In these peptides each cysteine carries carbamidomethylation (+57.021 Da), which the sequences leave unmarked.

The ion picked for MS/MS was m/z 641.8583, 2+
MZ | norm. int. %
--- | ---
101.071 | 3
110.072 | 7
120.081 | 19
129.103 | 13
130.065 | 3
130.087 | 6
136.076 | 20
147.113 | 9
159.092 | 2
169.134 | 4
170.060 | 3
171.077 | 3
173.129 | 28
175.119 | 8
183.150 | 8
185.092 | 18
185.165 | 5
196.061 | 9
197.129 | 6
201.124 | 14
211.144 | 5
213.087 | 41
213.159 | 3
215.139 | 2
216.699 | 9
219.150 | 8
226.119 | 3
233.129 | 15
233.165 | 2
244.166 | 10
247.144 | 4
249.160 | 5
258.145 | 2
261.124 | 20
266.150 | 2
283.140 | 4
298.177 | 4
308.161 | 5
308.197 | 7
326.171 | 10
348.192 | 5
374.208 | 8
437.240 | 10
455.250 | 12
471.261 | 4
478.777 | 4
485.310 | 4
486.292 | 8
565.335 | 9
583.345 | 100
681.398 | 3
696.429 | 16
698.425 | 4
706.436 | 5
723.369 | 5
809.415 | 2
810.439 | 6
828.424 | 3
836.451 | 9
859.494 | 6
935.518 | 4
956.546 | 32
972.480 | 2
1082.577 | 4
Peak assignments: 147.113 y1, 486.292 y4, 583.345 y5, 696.429 y6, 859.494 y7, 956.546 y8, 478.777 y8++, 213.087 b2, 326.171 b3, 129.103 y1-H2O, 130.087 y1-NH3, 258.145 y2-H2O, 565.335 y5-H2O, 308.161 b3-H2O, 185.092 a2, 298.177 a3, 183.150 internal PI-CO, 211.144 internal PI, 233.129 internal PY-CO, 261.124 internal PY, 308.197 internal PIP, 374.208 internal IPY, 437.240 internal PPLE, 471.261 internal PIPY, 681.398 internal PIPYLP, 136.076 Y immonium
Best candidate: DPIPYLPPLEK picked at isotope +1
Match confidence: highly likely
Alternative assignments: -
Mods: none; Molecular formula: C62H96N12O17; Calculated monoisotopic mass: 1280.7016 Da; Explained intensity: 62%; Bonds covered: 7 of 10
Probable co-eluting peptide: TVFVLSENFVK (2+, m/z 641.86): 201.124 b2, 348.192 b3, 723.369 y6, 836.451 y7, 935.518 y8

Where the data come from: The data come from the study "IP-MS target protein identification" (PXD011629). Sample conditions: material: SDS-PAGE gel band of immunoprecipitate; treatment: immunoprecipitation with monoclonal antibody; extract: antibody pull-down, in-gel digest. Protein cleavage by trypsin. Note that fragmentation was by HCD.